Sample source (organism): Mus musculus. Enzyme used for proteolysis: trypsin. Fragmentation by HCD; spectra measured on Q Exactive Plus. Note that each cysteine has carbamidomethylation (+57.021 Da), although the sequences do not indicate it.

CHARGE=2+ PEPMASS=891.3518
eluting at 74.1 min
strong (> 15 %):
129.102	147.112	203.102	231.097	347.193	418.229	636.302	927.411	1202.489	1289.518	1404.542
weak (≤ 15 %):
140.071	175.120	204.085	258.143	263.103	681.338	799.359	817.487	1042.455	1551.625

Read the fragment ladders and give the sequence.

Precursor (2+) at m/z 891.3518: neutral mass 1780.689 Da.

Series: y; read from: C-terminus; start: water plus a proton (19.018):
y1 147.112: +128.094 = K
y3 347.193: +200.081 = a gap consistent with A + E
y4 418.229: +71.036 = A
y6 636.302: +218.073 = a gap consistent with A + M(+15.99), or M + S
y7 799.359: +163.057 = Y
y8 927.411: +128.052 = Q
y9 1042.455: +115.044 = D
y10 1202.489: +160.034 = C(+57.02)
y11 1289.518: +87.029 = S
y12 1404.542: +115.024 = D
y13 1551.625: +147.083 = F
Step from the final y ion to the whole peptide (MH+): 230.07 = a gap consistent with D + D, or E + T

Reading, N- to C-terminus: [230.07 Da]FDSCDQY[218.073 Da]A[200.081 Da]K (unresolved stretches are given as masses).

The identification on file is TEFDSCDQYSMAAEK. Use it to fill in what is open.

TE accounts for the 230.07 gap (calc. 230.090).
SM accounts for the 218.073 gap (calc. 218.073).
AE accounts for the 200.081 gap (calc. 200.080).
The peptide's calculated mass is 1780.692 Da.

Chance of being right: 99%
Explained peaks:
129.102 → y1-H2O
147.112 → y1
203.102 → a2
231.097 → b2
258.143 → y2-H2O
263.103 → int. FD
347.193 → y3
418.229 → y4
636.302 → y6
799.359 → y7
927.411 → y8
1042.455 → y9
1202.489 → y10
1289.518 → y11
1404.542 → y12
1551.625 → y13